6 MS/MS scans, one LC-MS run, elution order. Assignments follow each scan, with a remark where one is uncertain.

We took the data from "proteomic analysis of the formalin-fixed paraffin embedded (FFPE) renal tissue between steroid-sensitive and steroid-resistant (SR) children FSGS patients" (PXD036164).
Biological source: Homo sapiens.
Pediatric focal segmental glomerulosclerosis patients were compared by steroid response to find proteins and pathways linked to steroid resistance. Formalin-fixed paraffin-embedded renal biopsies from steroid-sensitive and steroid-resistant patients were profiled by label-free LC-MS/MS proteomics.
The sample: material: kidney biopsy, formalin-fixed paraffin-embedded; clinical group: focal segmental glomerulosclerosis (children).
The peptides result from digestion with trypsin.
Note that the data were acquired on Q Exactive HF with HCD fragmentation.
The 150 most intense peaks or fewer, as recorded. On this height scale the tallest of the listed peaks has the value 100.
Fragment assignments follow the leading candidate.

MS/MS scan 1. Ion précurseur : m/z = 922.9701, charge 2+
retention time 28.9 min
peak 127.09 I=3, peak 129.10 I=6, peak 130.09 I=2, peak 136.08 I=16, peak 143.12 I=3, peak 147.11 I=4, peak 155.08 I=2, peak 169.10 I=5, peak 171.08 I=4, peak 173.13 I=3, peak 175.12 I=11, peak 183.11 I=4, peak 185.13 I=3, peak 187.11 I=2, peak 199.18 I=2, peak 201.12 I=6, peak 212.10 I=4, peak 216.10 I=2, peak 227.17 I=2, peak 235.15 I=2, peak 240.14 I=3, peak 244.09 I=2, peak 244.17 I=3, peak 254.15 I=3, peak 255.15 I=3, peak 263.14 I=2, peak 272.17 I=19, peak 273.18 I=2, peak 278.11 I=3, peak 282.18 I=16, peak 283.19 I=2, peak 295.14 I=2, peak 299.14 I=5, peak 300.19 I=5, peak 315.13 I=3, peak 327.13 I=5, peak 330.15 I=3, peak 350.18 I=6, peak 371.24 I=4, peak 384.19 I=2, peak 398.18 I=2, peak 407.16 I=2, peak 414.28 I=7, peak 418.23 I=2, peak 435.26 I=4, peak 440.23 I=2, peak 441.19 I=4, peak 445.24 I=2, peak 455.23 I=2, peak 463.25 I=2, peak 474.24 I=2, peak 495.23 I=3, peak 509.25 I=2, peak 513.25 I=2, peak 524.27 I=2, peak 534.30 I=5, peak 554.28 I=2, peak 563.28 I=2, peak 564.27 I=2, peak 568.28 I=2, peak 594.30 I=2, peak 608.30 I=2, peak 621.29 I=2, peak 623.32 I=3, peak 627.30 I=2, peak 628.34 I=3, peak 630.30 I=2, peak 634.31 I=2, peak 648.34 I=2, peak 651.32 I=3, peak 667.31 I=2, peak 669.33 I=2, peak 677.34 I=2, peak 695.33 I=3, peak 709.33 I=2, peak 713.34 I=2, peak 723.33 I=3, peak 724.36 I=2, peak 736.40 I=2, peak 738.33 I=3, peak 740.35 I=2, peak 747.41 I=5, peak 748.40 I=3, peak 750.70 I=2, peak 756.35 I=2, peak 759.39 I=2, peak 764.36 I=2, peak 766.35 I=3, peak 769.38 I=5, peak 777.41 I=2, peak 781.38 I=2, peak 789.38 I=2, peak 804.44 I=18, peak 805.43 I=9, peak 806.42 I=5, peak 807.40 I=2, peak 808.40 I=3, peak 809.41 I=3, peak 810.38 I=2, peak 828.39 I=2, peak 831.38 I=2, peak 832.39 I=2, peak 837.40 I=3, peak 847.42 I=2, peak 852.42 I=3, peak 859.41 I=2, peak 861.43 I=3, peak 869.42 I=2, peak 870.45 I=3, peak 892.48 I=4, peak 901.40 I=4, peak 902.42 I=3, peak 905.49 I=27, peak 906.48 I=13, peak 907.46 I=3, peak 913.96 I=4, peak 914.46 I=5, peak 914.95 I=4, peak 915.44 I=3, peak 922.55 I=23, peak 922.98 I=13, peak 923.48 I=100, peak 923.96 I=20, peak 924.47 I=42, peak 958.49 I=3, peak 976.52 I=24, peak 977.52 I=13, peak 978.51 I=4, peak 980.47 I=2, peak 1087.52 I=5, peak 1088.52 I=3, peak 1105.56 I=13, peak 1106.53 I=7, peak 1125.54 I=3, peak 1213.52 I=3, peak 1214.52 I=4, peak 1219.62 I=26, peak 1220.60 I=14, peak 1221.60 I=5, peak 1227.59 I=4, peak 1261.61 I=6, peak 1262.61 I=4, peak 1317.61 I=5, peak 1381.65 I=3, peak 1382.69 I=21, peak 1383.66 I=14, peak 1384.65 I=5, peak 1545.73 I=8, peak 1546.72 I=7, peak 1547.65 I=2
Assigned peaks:
mz,ion
136.08,imm(Y)
169.10,internal SV-H2O
173.13,a2
175.12,y1
183.11,b2-H2O
187.11,internal SV
201.12,b2
216.10,internal TGG
235.15,internal VY-CO
244.09,internal NE
255.15,y2-NH3
263.14,internal VY
272.17,y2
273.18,y2+i
278.11,internal YN
282.18,b3-H2O
299.14,internal YY-CO
300.19,b3
327.13,internal YY
371.24,y3
407.16,internal YNE
463.25,b4
534.30,y4
723.33,b6-NH3
740.35,b6
747.41,y6
764.36,y13-H2O²⁺
804.44,y7
869.42,b7
905.49,y8
913.96,p-H2O²⁺
914.46,p-NH3²⁺
914.95,p-NH3²⁺+i
958.49,y9-H2O
976.52,y9
1105.56,y10
1219.62,y11
1382.69,y12
1545.73,y13
1546.72,y13+i
Best match: ISVYYNEATGGK[Formyl]YVPR (strong, 90%)
Bonds covered: 13 of 15 | Species: Homo sapiens | Measured neutral mass: 1843.926 Da

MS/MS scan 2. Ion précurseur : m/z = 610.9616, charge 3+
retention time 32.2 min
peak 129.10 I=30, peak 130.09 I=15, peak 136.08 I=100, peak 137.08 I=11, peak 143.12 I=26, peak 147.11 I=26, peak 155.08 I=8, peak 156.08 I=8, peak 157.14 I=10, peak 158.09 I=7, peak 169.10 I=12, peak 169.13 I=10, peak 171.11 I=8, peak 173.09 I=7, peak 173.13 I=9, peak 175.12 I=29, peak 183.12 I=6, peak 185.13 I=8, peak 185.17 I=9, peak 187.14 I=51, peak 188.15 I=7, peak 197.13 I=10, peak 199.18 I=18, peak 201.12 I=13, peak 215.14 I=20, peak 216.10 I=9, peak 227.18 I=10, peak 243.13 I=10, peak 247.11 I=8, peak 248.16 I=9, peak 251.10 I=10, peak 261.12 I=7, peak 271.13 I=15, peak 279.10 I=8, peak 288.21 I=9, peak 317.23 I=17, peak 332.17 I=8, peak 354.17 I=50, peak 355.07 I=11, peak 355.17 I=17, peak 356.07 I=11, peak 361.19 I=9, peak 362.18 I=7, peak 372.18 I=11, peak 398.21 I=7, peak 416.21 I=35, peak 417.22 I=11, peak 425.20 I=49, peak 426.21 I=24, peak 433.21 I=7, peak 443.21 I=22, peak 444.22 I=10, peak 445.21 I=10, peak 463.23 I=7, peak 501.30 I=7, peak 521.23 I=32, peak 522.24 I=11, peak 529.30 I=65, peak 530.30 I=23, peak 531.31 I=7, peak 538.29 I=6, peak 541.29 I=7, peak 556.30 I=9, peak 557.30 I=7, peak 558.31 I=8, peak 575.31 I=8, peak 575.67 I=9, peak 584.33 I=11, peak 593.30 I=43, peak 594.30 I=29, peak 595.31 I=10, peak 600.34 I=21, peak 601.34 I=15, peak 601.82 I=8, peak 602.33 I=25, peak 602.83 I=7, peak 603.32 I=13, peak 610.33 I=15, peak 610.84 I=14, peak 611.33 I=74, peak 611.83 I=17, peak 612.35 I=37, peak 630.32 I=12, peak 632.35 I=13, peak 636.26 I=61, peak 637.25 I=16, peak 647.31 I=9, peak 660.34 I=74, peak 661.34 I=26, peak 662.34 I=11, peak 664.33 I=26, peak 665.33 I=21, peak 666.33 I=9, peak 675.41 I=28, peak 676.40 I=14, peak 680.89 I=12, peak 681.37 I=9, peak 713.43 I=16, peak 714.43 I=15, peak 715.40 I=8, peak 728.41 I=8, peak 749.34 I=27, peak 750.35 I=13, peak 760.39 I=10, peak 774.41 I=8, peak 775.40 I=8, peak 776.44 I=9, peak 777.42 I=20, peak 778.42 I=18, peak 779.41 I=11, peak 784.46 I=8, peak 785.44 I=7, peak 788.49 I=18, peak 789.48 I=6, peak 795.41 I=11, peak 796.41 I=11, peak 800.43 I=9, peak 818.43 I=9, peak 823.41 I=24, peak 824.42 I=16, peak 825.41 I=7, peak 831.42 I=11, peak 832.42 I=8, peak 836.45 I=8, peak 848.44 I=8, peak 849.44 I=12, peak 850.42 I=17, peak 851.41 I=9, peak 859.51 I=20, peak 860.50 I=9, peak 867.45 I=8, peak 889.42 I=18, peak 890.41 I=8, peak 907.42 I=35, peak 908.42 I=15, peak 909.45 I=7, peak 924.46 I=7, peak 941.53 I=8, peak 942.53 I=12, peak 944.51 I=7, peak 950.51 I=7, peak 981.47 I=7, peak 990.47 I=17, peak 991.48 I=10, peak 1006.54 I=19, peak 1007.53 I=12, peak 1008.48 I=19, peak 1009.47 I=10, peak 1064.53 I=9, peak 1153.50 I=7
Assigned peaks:
mz,ion
136.08,imm(Y)
137.08,imm(Y)+i
158.09,y1-NH3
175.12,y1
183.12,b2-NH3
361.19,y2
398.21,b4-H2O
416.21,b4
417.22,b4+i
445.21,y7-H2O²⁺
521.23,y3
529.30,b5
530.30,b5+i
531.31,b5+2i
632.35,a6
636.26,y4
647.31,b12-NH3²⁺
660.34,b6
661.34,b6+i
749.34,y5
795.41,a7
796.41,a7+i
823.41,b7
824.42,b7+i
825.41,b7+2i
889.42,y7-H2O
907.42,y7
908.42,y7+i
924.46,b8
981.47,b9
990.47,y8-H2O
991.48,y8-H2O+i
1008.48,y8
1064.53,b10-H2O
1153.50,y9-H2O
Best match: K[Methyl]GTDIMYTGTLDC[Carbamidomethyl]WR (weak, 50%); alternatively KGTD[Methyl]IMYTGTLDC[Carbamidomethyl]WR (very weak, 35%)
Species: Homo sapiens | Measured neutral mass: 1829.863 Da

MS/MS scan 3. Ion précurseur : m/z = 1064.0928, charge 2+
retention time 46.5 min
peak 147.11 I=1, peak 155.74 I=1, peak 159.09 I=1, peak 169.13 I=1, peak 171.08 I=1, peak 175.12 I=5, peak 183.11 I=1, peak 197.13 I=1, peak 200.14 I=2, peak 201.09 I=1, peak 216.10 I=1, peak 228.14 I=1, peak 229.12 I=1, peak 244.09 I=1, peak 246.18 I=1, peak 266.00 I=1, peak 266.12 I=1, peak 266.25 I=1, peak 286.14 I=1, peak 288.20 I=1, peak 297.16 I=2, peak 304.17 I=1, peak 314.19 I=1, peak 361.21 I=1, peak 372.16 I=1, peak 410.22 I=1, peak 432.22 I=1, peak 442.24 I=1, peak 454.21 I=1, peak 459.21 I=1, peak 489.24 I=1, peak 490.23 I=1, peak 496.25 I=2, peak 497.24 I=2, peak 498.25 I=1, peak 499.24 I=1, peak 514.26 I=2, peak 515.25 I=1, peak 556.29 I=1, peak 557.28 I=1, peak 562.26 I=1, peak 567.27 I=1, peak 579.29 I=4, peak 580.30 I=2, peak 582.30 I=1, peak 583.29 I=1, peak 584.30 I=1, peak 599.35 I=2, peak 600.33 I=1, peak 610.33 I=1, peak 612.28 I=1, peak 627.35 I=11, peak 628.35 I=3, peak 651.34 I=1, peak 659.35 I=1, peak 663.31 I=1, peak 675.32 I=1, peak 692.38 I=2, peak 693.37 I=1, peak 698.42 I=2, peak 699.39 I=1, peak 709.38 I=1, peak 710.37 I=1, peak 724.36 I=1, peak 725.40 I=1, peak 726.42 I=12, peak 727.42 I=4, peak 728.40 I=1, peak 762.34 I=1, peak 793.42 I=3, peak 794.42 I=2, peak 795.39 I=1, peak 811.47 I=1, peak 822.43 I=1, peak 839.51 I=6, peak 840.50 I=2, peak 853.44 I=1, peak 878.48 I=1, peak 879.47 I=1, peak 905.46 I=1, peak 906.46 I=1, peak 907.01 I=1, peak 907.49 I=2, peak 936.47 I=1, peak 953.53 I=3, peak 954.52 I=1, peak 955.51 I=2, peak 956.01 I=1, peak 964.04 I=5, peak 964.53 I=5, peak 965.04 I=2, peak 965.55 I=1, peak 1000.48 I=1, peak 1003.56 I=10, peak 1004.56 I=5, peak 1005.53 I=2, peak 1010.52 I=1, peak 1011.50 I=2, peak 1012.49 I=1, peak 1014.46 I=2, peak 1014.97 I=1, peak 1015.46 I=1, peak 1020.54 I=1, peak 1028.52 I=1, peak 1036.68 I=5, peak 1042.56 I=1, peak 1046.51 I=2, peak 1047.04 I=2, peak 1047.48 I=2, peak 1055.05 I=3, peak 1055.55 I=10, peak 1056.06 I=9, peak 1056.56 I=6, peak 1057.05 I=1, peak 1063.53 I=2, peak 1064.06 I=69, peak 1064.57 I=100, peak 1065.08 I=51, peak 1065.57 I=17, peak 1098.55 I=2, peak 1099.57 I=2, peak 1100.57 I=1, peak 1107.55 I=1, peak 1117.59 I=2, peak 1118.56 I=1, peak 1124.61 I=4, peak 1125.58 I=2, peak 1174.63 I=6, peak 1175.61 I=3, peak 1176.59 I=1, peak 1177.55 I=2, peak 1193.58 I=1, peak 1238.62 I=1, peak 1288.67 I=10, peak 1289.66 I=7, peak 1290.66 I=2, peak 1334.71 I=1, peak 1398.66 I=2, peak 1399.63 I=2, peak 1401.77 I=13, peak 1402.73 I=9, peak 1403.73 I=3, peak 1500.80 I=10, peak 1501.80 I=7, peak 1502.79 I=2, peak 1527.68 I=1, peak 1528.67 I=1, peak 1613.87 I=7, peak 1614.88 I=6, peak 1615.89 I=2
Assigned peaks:
mz,ion
175.12,y1
200.14,internal GK[Methyl]
201.09,b2
216.10,internal EN-CO
228.14,internal IN
244.09,internal EN
304.17,y2
314.19,internal NGK[Methyl]
372.16,b4
432.22,y3
496.25,b5-H2O
497.24,b5-NH3
498.25,b5-NH3+i
514.26,b5
562.26,y4-NH3
579.29,y4
580.30,y4+i
610.33,b6-NH3
627.35,b6
628.35,b6+i
659.35,b13-NH3²⁺
692.38,y5
698.42,a7
709.38,b7-NH3
726.42,b7
727.42,b7+i
793.42,y6
839.51,b8
840.50,b8+i
907.01,y16²⁺
953.53,b9
964.04,y17²⁺
964.53,y17²⁺+i
965.04,y17²⁺+2i
965.55,y17²⁺+3i
1003.56,y8
1004.56,y8+i
1055.55,p-NH3²⁺
1056.06,p-NH3²⁺+i
1056.56,p-NH3²⁺+2i
1099.57,y9-H2O
1100.57,y9-H2O+i
1117.59,y9
1124.61,b11
1174.63,y10
1288.67,y11
1289.66,y11+i
1290.66,y11+2i
1401.77,y12
1500.80,y13
1501.80,y13+i
1613.87,y14
1614.88,y14+i
1615.89,y14+2i
Best match: AENGK[Methyl]LVINGNPITIFQER (strong, 90%)
Bonds covered: 16 of 18 | Species: Homo sapiens | Measured neutral mass: 2126.171 Da

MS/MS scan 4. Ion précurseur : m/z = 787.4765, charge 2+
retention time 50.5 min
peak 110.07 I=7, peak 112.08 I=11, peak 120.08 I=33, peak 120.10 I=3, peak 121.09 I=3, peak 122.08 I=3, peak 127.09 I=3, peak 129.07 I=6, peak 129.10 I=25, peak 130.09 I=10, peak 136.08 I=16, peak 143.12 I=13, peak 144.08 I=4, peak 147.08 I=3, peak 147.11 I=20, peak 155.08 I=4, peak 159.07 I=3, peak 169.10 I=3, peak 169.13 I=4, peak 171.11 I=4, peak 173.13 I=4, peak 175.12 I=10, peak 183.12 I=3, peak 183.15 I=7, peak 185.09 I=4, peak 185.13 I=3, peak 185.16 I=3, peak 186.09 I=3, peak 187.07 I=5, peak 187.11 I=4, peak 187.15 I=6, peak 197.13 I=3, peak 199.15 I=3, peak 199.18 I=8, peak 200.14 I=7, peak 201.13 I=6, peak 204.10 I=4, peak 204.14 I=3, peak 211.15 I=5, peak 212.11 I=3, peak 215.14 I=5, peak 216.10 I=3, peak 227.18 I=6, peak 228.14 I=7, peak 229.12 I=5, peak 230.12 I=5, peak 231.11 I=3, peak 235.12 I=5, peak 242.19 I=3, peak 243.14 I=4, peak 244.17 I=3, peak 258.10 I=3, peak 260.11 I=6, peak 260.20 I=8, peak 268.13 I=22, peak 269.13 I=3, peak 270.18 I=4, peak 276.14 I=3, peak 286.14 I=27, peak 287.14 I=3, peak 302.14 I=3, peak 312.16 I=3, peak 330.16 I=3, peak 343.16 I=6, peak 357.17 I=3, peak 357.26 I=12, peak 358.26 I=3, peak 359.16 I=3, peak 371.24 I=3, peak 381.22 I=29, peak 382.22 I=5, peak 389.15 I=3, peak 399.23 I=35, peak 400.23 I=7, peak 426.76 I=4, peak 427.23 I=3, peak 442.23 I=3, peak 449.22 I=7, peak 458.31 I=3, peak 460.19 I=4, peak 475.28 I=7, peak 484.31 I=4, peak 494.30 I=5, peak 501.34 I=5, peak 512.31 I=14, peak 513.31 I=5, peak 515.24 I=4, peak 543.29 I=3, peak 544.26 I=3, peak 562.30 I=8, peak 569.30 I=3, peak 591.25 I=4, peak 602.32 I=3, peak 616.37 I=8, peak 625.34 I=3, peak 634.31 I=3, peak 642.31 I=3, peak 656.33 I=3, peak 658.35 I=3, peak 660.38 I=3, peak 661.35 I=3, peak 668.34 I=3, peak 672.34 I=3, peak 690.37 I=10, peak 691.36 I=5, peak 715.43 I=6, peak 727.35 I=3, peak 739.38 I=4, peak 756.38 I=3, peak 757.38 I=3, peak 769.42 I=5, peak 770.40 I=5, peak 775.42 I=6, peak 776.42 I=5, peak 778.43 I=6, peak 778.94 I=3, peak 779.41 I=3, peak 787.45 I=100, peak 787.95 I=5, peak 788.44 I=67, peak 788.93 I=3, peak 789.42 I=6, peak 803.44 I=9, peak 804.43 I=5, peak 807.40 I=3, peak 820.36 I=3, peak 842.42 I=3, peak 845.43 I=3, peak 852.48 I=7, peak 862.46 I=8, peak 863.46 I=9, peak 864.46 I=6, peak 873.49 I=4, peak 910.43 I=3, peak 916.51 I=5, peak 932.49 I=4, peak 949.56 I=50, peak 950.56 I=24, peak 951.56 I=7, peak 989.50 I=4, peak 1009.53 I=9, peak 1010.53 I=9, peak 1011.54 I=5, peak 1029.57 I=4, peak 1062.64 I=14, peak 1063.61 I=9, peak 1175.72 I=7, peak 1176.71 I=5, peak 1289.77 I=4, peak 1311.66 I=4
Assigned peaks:
mz,ion
110.07,imm(H)
129.10,y1-H2O
130.09,y1-NH3
147.11,y1
260.20,y2
268.13,b2-H2O
269.13,b2-H2O+i
286.14,b2
287.14,b2+i
371.24,a3
381.22,b3-H2O
382.22,b3-H2O+i
399.23,b3
400.23,b3+i
426.76,y7²⁺
449.22,internal PHVD
475.28,y8²⁺
484.31,y4-NH3
494.30,b4-H2O
501.34,y4
512.31,b4
562.30,internal PHVDI
616.37,y5
690.37,internal PHVDIQ
715.43,y6
949.56,y8
950.56,y8+i
951.56,y8+2i
1062.64,y9
1175.72,y10
Best match: EK[Formyl]LILPHVDIQLK (moderate, 80%); alternatively [Formyl]-EKLILPHVDIQLK (very weak, 10%)
Species: Homo sapiens | Measured neutral mass: 1572.938 Da

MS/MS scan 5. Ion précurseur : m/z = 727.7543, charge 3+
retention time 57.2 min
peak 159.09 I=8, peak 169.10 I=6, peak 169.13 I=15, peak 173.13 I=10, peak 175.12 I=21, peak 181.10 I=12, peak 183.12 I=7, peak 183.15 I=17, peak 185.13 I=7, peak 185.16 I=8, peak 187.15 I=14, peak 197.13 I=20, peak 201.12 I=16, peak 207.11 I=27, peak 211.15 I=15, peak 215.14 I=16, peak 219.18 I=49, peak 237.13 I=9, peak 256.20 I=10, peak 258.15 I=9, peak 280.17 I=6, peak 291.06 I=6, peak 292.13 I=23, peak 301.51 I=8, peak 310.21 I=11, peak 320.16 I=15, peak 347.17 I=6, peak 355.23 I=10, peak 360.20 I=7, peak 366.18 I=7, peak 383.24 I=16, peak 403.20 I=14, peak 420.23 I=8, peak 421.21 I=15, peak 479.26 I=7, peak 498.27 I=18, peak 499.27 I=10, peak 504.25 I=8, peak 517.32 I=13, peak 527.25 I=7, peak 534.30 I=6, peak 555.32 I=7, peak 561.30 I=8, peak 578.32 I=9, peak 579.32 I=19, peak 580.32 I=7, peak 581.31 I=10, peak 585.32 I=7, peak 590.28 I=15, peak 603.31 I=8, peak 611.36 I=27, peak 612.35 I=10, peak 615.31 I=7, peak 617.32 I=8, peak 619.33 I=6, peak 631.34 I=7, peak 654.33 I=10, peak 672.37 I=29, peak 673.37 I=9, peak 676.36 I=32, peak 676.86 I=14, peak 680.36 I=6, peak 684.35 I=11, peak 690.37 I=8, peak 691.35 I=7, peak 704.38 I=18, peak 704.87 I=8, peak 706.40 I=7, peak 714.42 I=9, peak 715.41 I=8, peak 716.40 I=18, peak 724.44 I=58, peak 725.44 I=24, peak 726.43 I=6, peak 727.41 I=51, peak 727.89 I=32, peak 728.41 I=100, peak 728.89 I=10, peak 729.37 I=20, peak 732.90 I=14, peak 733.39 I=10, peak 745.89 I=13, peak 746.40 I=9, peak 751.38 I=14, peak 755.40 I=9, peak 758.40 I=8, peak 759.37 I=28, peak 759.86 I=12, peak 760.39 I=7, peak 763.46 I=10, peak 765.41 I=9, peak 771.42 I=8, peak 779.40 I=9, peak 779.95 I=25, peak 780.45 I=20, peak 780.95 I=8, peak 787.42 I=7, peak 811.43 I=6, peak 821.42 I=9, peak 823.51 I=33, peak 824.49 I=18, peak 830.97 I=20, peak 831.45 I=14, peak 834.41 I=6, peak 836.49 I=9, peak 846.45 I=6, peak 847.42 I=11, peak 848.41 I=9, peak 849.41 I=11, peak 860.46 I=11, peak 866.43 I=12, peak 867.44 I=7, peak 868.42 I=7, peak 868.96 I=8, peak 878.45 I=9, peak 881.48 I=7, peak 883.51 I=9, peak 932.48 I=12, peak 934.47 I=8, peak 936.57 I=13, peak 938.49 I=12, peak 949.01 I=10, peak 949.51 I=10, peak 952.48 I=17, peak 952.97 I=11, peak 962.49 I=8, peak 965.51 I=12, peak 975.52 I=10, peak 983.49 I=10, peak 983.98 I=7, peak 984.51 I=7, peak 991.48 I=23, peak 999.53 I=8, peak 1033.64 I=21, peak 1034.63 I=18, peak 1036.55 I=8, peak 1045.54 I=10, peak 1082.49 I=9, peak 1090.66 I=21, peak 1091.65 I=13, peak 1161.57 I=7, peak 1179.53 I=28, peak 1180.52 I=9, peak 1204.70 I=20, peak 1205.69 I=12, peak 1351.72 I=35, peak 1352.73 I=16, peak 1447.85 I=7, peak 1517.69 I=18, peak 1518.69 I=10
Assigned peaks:
mz,ion
187.15,a2
197.13,b2-H2O
215.14,b2
310.21,internal PLV
360.20,b3-H2O
366.18,internal LDH
383.24,y3
403.20,internal TYK[Formyl]-H2O
421.21,internal TYK[Formyl]
498.27,y4
517.32,y9²⁺
534.30,b4
611.36,y5
617.32,b5-H2O
672.37,y13-NH3²⁺
715.41,y14-H2O²⁺
716.40,b6-H2O
724.44,y6
725.44,y6+i
821.42,b7
823.51,y7
824.49,y16²⁺
860.46,b8-H2O
878.45,b8
1033.64,y9
1090.66,y10
1204.70,y11
1447.85,y14
Best match: LTYK[Formyl]TVSGVNGPLVILDHVK (moderate, 80%)
Measured neutral mass: 2180.241 Da

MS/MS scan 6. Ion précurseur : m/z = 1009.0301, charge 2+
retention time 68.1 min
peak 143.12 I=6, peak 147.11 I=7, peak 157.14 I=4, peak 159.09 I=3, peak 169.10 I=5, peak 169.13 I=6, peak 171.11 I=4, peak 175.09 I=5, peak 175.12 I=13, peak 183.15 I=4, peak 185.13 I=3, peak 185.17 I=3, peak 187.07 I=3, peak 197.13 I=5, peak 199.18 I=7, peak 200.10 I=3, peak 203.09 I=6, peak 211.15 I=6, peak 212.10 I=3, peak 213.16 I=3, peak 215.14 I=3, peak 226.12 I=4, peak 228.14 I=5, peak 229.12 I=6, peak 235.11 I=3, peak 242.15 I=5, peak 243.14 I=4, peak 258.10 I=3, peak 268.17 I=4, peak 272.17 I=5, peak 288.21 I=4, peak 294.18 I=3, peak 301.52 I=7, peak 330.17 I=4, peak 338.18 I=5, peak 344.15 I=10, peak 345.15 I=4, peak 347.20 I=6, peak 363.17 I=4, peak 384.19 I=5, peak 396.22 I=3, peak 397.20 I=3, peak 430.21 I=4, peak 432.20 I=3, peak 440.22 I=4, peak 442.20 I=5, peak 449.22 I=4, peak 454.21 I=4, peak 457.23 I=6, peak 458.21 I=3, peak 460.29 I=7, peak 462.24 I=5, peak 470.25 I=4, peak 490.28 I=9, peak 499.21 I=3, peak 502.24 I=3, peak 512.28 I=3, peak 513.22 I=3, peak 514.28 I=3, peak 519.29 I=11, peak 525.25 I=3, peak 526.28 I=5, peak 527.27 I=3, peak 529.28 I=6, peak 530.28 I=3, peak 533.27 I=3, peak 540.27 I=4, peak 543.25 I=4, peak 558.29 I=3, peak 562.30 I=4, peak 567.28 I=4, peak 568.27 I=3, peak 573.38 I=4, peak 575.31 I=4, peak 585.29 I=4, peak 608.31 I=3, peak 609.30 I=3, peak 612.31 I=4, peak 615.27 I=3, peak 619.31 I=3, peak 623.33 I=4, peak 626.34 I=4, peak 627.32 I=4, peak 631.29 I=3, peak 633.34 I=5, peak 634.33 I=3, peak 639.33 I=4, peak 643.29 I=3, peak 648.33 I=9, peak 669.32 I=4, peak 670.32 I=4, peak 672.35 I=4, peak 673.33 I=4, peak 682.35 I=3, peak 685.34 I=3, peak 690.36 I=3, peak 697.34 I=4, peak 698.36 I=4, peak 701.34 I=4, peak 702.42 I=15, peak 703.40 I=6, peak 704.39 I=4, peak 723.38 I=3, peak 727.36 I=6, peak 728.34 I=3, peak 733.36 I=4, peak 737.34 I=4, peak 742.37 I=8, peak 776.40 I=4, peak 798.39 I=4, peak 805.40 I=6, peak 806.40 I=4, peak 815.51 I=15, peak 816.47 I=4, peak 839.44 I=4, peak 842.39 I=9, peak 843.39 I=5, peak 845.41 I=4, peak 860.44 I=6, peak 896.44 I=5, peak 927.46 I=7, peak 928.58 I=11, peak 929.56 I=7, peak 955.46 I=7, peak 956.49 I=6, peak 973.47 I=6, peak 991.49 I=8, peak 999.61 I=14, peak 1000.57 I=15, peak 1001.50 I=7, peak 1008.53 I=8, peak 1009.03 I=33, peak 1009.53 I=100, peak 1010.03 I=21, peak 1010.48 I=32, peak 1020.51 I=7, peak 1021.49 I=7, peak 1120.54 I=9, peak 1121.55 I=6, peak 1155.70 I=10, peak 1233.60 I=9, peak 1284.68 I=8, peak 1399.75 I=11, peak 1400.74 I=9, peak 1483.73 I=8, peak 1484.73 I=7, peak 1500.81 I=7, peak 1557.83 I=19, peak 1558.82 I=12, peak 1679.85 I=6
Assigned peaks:
mz,ion
175.09,a2
175.12,y1
203.09,b2
347.20,y3
460.29,y4
573.38,y5
702.42,y6
815.51,y7
928.58,y8
999.61,y9
1155.70,y10
1500.81,y13
1557.83,y14
1558.82,y14+i
Best match: AMEGAGTDEK[Formyl]ALIEILATR (strong, 90%)
Bonds covered: 12 of 18 | Species: Homo sapiens | Measured neutral mass: 2016.046 Da